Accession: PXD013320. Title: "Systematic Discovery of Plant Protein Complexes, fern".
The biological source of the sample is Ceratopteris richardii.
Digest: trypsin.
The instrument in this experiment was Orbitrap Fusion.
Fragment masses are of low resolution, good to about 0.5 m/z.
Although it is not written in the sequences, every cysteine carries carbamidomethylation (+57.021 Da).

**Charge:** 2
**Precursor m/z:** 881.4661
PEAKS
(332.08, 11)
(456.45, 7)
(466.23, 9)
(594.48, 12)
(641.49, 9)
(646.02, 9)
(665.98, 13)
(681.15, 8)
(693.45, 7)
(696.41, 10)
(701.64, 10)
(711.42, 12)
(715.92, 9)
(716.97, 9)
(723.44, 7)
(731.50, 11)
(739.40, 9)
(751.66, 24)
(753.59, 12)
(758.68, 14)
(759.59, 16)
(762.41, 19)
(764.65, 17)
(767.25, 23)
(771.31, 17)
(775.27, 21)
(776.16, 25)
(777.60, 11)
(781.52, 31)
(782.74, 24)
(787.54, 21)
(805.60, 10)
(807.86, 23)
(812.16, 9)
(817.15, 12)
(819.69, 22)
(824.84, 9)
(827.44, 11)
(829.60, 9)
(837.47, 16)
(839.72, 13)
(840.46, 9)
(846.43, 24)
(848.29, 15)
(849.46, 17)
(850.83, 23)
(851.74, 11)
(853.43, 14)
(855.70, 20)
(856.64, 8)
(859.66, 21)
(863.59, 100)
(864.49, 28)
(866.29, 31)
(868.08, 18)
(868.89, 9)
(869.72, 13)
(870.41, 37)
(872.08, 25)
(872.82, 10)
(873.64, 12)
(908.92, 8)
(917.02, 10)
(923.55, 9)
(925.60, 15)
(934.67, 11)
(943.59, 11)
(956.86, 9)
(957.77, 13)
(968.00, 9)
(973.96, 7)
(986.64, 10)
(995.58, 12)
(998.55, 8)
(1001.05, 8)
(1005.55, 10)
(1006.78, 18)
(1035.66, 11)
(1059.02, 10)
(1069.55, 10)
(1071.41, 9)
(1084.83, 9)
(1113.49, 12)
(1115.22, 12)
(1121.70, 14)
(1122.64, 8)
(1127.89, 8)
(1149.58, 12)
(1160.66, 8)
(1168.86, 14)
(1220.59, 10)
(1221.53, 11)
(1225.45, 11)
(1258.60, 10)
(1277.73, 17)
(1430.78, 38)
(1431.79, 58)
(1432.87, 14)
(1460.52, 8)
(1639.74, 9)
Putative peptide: M(ox)IAPIVDELAVQYAGR [strong, 90%]
Modified residues: oxidation on M1; Molecular formula: C78H128N20O24S; Monoisotopic mass: 1760.9131 Da; Precursor error: +2.6 ppm; Intensity explained: 15%; From protein: Thioredoxin domain-containing protein (KP509_16G010700, A0A8T2SWM4); Location: 113-128; Protein's organism: Ceratopteris richardii; Order taken from the database: M1-I2, P4-I5, D7-L9, Y13-R16
Fragment matches: 1431.79 (a13+), 1430.78 (y13+), 751.66 (y14++), 1121.70 (y10+), 594.48 (y5+), 332.08 (b3+), 1220.59 (y11+), 1069.55 (b10+), 641.49 (b6+), 715.92 (y13++), 466.23 (y4+), 1122.64 (y10+ isotope), 998.55 (b9+), 693.45 (y6+)